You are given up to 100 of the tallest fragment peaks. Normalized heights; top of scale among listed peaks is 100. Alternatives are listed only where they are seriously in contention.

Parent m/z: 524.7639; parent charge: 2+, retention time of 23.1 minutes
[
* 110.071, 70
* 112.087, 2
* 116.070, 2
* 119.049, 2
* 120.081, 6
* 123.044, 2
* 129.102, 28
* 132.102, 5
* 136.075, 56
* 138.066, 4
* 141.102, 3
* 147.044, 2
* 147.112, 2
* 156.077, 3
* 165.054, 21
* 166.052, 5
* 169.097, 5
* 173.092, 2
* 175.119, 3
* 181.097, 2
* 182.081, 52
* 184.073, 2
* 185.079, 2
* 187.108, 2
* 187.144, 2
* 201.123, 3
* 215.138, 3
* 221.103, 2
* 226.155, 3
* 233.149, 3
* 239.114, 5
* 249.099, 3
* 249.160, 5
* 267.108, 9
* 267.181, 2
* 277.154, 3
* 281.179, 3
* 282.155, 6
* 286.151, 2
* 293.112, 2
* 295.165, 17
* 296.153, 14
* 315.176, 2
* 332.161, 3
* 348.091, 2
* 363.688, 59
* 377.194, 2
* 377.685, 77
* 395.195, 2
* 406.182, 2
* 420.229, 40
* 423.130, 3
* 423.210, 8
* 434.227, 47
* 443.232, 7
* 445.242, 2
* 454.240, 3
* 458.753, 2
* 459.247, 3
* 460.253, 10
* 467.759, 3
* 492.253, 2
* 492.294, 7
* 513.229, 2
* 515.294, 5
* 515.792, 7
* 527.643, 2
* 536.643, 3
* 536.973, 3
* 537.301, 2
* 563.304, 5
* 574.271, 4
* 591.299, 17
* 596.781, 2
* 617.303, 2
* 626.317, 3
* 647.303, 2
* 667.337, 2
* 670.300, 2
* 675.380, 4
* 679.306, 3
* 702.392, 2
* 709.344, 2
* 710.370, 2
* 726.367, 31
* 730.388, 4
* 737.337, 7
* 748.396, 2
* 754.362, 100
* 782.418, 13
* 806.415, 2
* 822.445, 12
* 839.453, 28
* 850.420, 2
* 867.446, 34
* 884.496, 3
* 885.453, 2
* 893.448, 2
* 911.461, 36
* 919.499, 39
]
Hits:
- HERPAYLY, probability 0.99
Mods: none; Monoisotopic mass: 1047.5138 Da; Mass error: -0.5 ppm; Share of listed intensity explained: 64%; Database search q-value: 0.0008; From protein: Beta-glucuronidase (GUSB, P08236); Measured neutral mass: 1047.513 Da; Order not fixed by the main ion series: P4-A5
Fragment matches:
m/z 182.081: y1 +Y
m/z 295.165: y2 +L
m/z 626.317: y5 +PAY
m/z 782.418: y6 +R
m/z 911.461: y7 +E
m/z 267.108: b2 +HE
m/z 423.210: b3 +R
m/z 591.299: b5 +PA
m/z 296.153: b5++
m/z 754.362: b6 +Y
m/z 377.685: b6++
m/z 867.446: b7 +L
m/z 434.227: b7++
m/z 277.154: y2-H2O
m/z 893.448: y7-H2O
m/z 249.099: b2-H2O
m/z 406.182: b3-NH3
m/z 574.271: b5-NH3
m/z 737.337: b6-NH3
m/z 850.420: b7-NH3
m/z 239.114: a2
m/z 563.304: a5
m/z 726.367: a6
m/z 839.453: a7
m/z 141.102: internal-PA-CO
m/z 169.097: internal-PA
m/z 286.151: internal-ER
m/z 332.161: internal-PAY
m/z 445.242: internal-PAYL
m/z 454.240: internal-ERPA
m/z 110.071: imm. H
m/z 112.087: imm. R-NH3
m/z 136.075: imm. Y

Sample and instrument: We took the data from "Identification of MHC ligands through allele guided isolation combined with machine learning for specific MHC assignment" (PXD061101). This one is from Homo sapiens. The samples were not digested with a protease. Mass spectrometer: Q Exactive. Fragmentation method: HCD.